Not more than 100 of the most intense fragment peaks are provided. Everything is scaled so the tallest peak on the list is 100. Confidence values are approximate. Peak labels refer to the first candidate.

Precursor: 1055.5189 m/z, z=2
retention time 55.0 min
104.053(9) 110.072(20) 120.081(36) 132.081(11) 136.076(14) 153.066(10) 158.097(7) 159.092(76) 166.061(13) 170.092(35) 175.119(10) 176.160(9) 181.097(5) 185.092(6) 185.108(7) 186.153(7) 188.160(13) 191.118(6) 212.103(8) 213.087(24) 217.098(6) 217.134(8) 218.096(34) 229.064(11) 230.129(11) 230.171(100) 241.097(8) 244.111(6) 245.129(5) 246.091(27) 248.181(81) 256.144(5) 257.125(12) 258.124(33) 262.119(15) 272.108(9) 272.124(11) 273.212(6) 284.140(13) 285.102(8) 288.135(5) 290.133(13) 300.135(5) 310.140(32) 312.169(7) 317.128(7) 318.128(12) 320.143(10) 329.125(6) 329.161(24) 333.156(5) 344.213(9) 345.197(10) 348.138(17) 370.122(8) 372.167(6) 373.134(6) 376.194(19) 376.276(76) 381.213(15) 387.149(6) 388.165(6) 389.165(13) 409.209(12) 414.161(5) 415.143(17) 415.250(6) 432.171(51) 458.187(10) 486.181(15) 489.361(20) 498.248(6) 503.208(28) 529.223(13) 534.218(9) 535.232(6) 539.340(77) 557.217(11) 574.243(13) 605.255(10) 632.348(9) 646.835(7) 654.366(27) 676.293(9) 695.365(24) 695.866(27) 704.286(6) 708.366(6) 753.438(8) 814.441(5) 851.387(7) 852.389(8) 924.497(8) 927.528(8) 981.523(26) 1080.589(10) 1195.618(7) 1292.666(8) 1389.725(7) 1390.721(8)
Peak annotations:
104.053 → Imm-M
120.081 → Imm-F
136.076 → Imm-Y
159.092 → Imm-W
185.092 → int(PD-CO)
213.087 → int(PD)
217.134 → int(FP-CO)
218.096 → a2
229.064 → b2-NH3
230.129 → int(WA-CO)
230.171 → whole tag
245.129 → int(FP)
246.091 → b2
258.124 → int(WA)
272.124 → int(DVG)
290.133 → int(MW-CO)
310.140 → int(PPD)
318.128 → int(MW)
329.161 → int(WAA)
376.276 → y1
389.165 → int(MWA)
409.209 → int(PPDV)
414.161 → b3-H2O
415.143 → b3-NH3
432.171 → b3
486.181 → b4-NH3
503.208 → b4
539.340 → y2
557.217 → b5-NH3
574.243 → b5
646.835 → y10++
654.366 → y3
695.365 → y11++
695.866 → y11++ iso1
704.286 → b6-NH3
753.438 → y4
924.497 → y6
981.523 → y7
1080.589 → y8
1195.618 → y9
1292.666 → y10
1389.725 → y11
1390.721 → y11 iso1
Peptide call: NMWAAFPPDVGGNVDYK(tmt)
Certainty: 0.99
Modifications: a TMT 6/10/11-plex tag on K17
Calculated mass: 2109.0193 Da
Cleavages seen: 14 of 16
Precursor neutral mass: 2109.023 Da

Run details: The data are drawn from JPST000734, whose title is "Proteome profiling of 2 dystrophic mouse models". The material is from Mus musculus. Sample conditions: strain: C57BL/6 background; material: tibialis anterior muscle; health: mixed: healthy and Duchenne muscular dystrophy models; time: 16 weeks of age; multiplexed genotypes: wild type, mdx, mdx52 (3 mice each); fraction: IEF fraction 31. The protein sample was treated with trypsin for digestion. The mass spectrometer used was Q Exactive, with HCD as the fragmentation method.